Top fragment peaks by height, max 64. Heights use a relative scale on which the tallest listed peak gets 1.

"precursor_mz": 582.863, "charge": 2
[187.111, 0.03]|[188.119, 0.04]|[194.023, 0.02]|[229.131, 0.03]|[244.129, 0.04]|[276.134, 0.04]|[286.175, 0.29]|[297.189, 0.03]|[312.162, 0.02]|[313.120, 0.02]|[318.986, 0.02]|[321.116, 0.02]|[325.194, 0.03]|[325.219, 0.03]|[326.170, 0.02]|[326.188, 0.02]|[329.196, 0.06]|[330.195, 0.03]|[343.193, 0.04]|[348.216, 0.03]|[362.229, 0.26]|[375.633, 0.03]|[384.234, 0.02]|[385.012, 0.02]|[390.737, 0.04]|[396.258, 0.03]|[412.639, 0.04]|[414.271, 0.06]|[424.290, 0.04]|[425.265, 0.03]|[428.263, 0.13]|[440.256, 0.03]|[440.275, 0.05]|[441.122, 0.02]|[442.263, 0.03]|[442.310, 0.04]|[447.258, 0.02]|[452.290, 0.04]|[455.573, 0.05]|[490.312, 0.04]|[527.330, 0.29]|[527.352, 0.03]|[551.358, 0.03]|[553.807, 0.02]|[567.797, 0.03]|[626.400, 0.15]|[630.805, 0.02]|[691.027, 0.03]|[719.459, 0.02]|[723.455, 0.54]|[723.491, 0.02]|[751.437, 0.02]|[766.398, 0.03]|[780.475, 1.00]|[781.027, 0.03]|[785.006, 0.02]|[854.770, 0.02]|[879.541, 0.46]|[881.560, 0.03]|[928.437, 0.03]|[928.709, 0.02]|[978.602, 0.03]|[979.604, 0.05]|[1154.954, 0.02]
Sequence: SVVVGPVVVPRG - firm
PTMs: none; Chemical formula: C53H93N15O14; Monoisotopic mass: 1163.7026 Da; Explained intensity: 71%; Backbone bonds with an ion: 8 of 11; From protein: Alpha-2-HS-glycoprotein (Ahsg, P29699); Species: Mus musculus; Precursor neutral mass: 1163.711 Da
Peak assignments: 187.111 (b2), 286.175 (b3), 312.162 (y3-NH3), 329.196 (y3), 362.229 (y7²⁺), 390.737 (y8²⁺), 414.271 (a5), 428.263 (y4), 440.275 (y9²⁺), 442.263 (b5), 527.330 (y5), 626.400 (y6), 719.459 (b8-H2O), 723.455 (y7), 780.475 (y8), 879.541 (y9), 978.602 (y10)

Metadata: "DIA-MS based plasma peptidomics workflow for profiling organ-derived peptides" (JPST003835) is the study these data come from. The origin of the sample is Mus musculus. Conditions of this sample: material: plasma; extract: endogenous peptide extract. Digestion enzyme: none used. Spectra from timsTOF HT.